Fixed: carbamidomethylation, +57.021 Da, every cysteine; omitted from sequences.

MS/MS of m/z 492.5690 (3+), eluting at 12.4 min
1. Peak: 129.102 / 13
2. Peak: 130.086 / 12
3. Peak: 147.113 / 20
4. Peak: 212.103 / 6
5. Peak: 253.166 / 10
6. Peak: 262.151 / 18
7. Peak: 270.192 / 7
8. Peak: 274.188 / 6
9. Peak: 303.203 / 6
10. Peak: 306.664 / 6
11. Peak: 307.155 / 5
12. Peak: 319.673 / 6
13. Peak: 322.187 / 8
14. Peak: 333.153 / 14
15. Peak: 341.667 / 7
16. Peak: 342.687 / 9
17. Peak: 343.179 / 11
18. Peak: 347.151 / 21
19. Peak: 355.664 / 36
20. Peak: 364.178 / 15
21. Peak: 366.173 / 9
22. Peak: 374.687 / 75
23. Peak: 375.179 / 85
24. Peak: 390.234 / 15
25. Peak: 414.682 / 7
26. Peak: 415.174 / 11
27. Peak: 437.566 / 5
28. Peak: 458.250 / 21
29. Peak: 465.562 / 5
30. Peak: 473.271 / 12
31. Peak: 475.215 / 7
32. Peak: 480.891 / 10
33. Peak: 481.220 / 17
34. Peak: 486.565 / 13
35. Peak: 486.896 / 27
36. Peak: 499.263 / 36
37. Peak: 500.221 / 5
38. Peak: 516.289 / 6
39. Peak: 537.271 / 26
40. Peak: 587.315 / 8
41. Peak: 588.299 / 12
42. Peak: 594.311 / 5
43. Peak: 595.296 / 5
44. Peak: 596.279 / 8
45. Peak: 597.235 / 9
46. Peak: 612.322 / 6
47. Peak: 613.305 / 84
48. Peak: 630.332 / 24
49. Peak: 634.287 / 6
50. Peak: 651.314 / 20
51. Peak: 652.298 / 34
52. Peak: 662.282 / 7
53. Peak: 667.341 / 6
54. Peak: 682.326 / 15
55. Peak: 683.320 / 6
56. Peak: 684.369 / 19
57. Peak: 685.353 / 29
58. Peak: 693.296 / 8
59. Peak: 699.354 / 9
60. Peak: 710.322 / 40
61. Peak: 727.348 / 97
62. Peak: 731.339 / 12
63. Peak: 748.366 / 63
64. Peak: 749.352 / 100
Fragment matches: 749.352 -> y7; 727.348 -> b6; 375.179 -> y7^2+; 613.305 -> b5; 710.322 -> b6-NH3; 499.263 -> b4; 355.664 -> b6-NH3^2+; 652.298 -> y6; 685.353 -> y7-CH4SO; 486.896 -> precursor-NH3^3+; 537.271 -> y5; 147.113 -> y1; 364.178 -> b6^2+; 390.234 -> y4; 486.565 -> precursor-H2O^3+; 129.102 -> y1-H2O; 473.271 -> y5-CH4SO; 588.299 -> y6-CH4SO; 731.339 -> y7-H2O; 130.086 -> y1-NH3; 343.179 -> y7-CH4SO^2+; 253.166 -> b2-NH3; 699.354 -> a6; 366.173 -> y7-H2O^2+; 596.279 -> b5-NH3; 270.192 -> b2; 634.287 -> y6-H2O; 303.203 -> y3; 212.103 -> internal NP; 307.155 -> b5^2+; 595.296 -> b5-H2O; 500.221 -> internal RNDN
Putative peptide: IRNDNNPN(deam)M(ox)SGVK
How sure: 95%
Elemental formula: C58H98N20O23S
Theoretical neutral mass: 1474.6834 Da
Precursor error: +1.2 ppm
Species: Caenorhabditis elegans
Neutral mass: 1474.685 Da
Order not shown by the fragments: I1-R2, N3-D4, G11-V12

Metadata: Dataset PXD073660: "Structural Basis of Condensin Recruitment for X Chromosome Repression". Taxon: Caenorhabditis elegans. Recorded for this sample: treatment: BS3 cross-linking; dose: 0.5 mM BS3; extract: in-gel trypsin digest of cross-linked bands. Peptides were generated by digestion with trypsin. For these measurements the instrument was Orbitrap Ascend.